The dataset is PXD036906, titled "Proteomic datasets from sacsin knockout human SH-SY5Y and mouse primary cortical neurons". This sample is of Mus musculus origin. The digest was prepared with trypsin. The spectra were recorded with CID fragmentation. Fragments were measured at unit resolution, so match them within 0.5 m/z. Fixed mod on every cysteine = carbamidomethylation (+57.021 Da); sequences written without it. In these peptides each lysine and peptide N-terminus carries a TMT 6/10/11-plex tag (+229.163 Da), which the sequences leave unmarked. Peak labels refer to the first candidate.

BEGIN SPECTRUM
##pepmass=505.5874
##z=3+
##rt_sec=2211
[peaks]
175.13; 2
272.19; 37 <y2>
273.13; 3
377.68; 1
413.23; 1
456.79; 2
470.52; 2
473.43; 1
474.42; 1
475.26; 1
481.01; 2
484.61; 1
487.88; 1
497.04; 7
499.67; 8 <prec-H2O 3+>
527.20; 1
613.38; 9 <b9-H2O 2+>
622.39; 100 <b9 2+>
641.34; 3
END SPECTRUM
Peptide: GMHTLTEEDPR
Assignment confidence: high, 90%
Modified residues: only the fixed ones
Error: +0.4 ppm
Intensity explained: 84%
Bonds covered: 1 of 10
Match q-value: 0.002
Species: Mus musculus
Precursor neutral mass: 1513.740 Da